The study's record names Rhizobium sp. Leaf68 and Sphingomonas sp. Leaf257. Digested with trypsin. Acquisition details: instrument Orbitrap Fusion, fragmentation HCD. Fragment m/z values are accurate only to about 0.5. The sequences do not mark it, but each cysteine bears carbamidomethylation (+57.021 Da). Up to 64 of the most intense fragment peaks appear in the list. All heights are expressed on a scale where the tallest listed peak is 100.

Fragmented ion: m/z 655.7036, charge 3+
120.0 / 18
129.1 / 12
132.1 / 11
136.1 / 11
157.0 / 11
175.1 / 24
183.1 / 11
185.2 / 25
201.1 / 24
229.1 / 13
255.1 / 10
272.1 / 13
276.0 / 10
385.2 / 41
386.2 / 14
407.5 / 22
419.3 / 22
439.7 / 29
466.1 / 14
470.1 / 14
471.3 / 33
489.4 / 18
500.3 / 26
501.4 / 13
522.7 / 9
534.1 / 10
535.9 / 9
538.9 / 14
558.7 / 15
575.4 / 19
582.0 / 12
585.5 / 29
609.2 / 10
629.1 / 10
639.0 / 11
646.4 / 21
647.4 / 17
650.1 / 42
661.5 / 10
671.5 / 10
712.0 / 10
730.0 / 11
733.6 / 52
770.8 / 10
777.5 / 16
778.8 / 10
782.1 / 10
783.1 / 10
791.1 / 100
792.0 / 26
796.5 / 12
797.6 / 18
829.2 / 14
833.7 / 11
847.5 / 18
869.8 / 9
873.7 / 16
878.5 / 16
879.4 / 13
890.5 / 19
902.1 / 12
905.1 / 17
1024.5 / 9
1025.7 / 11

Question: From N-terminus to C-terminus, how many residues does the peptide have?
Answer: Peptide length = 18 residues.

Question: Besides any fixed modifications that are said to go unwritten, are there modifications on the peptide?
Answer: No modification to report.

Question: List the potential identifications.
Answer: RAAALALELDRLGDDLPR
Probability correct: 0.99

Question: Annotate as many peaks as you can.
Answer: 129.1 = a1, 175.1 = y1, 255.1 = y2-17, 272.1 = y2, 385.2 = y3, 386.2 = y3 13C, 471.3 = y12(3+) or y8(2+), 500.3 = y4, 582.0 = b11-18(2+), 585.5 = y10(2+), 733.6 = b14(2+), 791.1 = b15(2+), 796.5 = b8, 847.5 = b16(2+), 869.8 = y16(2+), 905.1 = y17(2+), 1024.5 = b10

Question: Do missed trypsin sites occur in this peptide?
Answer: 2 skipped, after R1 and R11.

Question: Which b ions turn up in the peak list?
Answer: b8, b10, b14, b15 and b16.

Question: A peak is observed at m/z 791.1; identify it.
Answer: The signal at m/z 791.1 is annotated b15(2+): the first 15 residues (RAAALALELDRLGDD), charge 2+.